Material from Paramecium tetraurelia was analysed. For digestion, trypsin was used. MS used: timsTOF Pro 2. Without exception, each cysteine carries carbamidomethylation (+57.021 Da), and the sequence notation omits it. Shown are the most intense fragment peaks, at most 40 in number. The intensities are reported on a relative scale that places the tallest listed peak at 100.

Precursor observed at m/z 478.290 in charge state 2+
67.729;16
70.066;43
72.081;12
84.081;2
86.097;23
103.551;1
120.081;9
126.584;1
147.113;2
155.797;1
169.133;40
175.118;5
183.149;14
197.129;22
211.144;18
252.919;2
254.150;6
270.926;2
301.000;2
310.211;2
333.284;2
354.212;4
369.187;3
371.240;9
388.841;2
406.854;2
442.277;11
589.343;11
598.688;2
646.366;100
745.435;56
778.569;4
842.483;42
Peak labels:
175.12,y1 +R
371.24,y3 +PV
442.28,y4 +A
589.34,y5 +F
646.37,y6 +G
745.44,y7 +V
842.48,y8 +P
211.14,b2 +LP
310.21,b3 +V
354.21,y3-NH3
183.15,a2
169.13,int. PV-CO
197.13,int. PV
254.15,int. PVG
70.07,P immonium
72.08,V immonium
86.10,L/I immonium
120.08,F immonium
Putative peptide: LPVGFAPVR (99%)
Mods: none; Theoretical neutral mass: 954.5651 Da; Explained intensity: 91%; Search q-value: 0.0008; Neutral mass: 954.565 Da; Order taken from the database: P7-V8